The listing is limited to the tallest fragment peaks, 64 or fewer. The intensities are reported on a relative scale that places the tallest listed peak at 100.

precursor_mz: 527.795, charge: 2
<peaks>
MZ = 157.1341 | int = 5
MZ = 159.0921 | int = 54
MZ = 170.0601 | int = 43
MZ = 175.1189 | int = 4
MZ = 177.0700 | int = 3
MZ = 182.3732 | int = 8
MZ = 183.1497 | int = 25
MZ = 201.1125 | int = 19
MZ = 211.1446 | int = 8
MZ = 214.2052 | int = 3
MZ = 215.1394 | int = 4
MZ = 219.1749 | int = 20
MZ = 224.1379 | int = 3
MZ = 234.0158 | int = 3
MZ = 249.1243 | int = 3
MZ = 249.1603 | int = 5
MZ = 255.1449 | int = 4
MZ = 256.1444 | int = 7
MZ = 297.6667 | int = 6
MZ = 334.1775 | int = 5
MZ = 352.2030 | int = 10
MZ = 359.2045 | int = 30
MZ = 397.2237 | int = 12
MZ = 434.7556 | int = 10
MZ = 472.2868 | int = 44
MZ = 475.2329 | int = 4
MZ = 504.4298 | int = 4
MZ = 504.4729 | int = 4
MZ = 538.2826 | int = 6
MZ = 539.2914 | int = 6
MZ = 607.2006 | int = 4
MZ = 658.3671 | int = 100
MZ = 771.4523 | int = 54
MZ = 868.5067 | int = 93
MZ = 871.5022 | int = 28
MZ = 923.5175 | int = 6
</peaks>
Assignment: WPLWLSPR [99%]
PTMs: none
Chemical formula: C53H75N13O10
Intensity explained: 69%
Cleavages seen: 6 of 7
From protein: Threonine--tRNA ligase 2, cytoplasmic (Tars3, Q8BLY2)
Location: 679-686
Neutral mass: 1053.575 Da
Peak labels:
<peaks>
MZ = 157.1341 | int = 5 | assignment = n/a
MZ = 159.0921 | int = 54 | assignment = immonium W
MZ = 170.0601 | int = 43 | assignment = n/a
MZ = 175.1189 | int = 4 | assignment = y1
MZ = 177.0700 | int = 3 | assignment = n/a
MZ = 182.3732 | int = 8 | assignment = n/a
MZ = 183.1497 | int = 25 | assignment = int PL-CO
MZ = 201.1125 | int = 19 | assignment = n/a
MZ = 211.1446 | int = 8 | assignment = int PL
MZ = 214.2052 | int = 3 | assignment = n/a
MZ = 215.1394 | int = 4 | assignment = n/a
MZ = 219.1749 | int = 20 | assignment = n/a
MZ = 224.1379 | int = 3 | assignment = n/a
MZ = 234.0158 | int = 3 | assignment = n/a
MZ = 249.1243 | int = 3 | assignment = n/a
MZ = 249.1603 | int = 5 | assignment = n/a
MZ = 255.1449 | int = 4 | assignment = y2-NH3
MZ = 256.1444 | int = 7 | assignment = a2
MZ = 297.6667 | int = 6 | assignment = n/a
MZ = 334.1775 | int = 5 | assignment = n/a
MZ = 352.2030 | int = 10 | assignment = n/a
MZ = 359.2045 | int = 30 | assignment = y3
MZ = 397.2237 | int = 12 | assignment = b3
MZ = 434.7556 | int = 10 | assignment = y7 2+
MZ = 472.2868 | int = 44 | assignment = y4
MZ = 475.2329 | int = 4 | assignment = n/a
MZ = 504.4298 | int = 4 | assignment = n/a
MZ = 504.4729 | int = 4 | assignment = n/a
MZ = 538.2826 | int = 6 | assignment = n/a
MZ = 539.2914 | int = 6 | assignment = n/a
MZ = 607.2006 | int = 4 | assignment = n/a
MZ = 658.3671 | int = 100 | assignment = y5
MZ = 771.4523 | int = 54 | assignment = y6
MZ = 868.5067 | int = 93 | assignment = y7
MZ = 871.5022 | int = 28 | assignment = n/a
MZ = 923.5175 | int = 6 | assignment = n/a
</peaks>

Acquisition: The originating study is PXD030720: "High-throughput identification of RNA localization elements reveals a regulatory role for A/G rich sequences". Derived from Mus musculus. The proteins had been digested by trypsin. Acquired on Q Exactive HF. Fragment m/z values are singly charged equivalents where a charge could be assigned, and as recorded otherwise.